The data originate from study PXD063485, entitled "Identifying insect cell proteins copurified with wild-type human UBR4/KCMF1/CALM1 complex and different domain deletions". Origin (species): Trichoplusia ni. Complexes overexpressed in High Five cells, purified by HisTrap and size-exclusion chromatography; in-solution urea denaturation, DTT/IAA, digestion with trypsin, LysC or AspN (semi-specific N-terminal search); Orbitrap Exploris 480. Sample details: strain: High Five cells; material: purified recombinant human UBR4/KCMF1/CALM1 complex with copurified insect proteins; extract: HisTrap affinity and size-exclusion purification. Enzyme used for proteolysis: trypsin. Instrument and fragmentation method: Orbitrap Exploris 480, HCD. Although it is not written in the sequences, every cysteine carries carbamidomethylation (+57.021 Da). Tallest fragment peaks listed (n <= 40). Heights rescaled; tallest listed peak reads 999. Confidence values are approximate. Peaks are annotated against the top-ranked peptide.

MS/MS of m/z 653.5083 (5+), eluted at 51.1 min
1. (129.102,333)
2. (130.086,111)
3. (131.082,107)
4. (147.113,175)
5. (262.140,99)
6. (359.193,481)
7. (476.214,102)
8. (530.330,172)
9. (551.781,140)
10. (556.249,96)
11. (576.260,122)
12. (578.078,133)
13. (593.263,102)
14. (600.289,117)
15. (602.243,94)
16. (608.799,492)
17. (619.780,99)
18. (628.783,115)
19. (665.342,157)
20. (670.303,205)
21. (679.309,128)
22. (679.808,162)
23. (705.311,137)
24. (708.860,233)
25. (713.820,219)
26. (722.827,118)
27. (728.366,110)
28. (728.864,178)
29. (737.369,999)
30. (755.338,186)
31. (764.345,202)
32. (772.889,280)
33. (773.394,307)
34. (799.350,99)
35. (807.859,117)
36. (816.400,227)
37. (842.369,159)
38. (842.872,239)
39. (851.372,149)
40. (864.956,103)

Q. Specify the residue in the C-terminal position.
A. Lysine [K].

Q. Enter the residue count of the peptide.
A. Number of residues: 31.

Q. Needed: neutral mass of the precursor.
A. Computed: 3262.505 Da. Method: (m/z − 1.00728) × 5.

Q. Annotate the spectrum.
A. 147.113 is y1 +K; 262.140 is y2 +D; 359.193 is y3 +P; 551.781 is y10²⁺; 608.799 is y11²⁺ +N; 665.342 is y12²⁺ +L; 708.860 is y13²⁺ +S; 737.369 is y14²⁺ +G; 772.889 is y15²⁺ +A; 816.400 is y16²⁺ +S; 602.243 is b5; 593.263 is b10²⁺; 628.783 is b11²⁺ +A; 679.309 is b12²⁺ +T; 722.827 is b13²⁺ +S; 129.102 is y1-H2O; 130.086 is y1-NH3; 600.289 is y11-NH3²⁺; 728.366 is y14-H2O²⁺; 728.864 is y14-NH3²⁺; 799.350 is b7-NH3; 619.780 is b11-H2O²⁺; 670.303 is b12-H2O²⁺; 713.820 is b13-H2O²⁺; 764.345 is b14-H2O²⁺; 807.859 is b15-H2O²⁺; 851.372 is b16-H2O²⁺; 679.808 is b12²⁺ 13C; 773.394 is y15²⁺ 13C

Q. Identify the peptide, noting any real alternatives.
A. KQDDDITMHTATSTSSAGSLNGNTRDLSPDK
P(correct): 99%

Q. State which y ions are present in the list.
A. y1, y2, y3, y10, y11, y12, y13, y14, y15 and y16.

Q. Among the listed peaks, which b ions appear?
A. b5, b10, b11, b12 and b13.